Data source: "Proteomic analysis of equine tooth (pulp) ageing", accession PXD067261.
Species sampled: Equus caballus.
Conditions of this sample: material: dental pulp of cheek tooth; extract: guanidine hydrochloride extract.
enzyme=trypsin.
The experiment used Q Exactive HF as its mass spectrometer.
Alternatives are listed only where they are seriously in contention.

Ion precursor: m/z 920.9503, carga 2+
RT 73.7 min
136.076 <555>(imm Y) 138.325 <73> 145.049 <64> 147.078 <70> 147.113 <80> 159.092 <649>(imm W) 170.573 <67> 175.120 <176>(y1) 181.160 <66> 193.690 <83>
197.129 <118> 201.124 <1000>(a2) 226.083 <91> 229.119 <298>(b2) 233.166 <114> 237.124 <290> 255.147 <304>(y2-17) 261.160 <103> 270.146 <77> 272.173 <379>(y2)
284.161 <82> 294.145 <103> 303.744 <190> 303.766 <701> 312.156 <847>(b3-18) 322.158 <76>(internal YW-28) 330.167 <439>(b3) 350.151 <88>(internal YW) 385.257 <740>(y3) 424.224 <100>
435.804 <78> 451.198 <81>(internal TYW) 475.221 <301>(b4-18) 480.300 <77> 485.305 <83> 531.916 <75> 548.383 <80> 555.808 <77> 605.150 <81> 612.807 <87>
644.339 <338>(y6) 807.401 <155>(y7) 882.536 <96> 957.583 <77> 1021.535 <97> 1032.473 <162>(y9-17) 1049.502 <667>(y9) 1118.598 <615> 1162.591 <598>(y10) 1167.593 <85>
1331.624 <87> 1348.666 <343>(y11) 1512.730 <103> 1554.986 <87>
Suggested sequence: DITYWIQNYSGDLPR - firm, 99%
Molecular formula: C84H121N21O26
Monoisotopic mass: 1839.8792 Da
Explained intensity: 65%
Bonds covered: 10 of 14
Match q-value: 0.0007
Precursor neutral mass: 1839.886 Da
Order not shown by the fragments: D1-I2, Q7-N8, S10-D12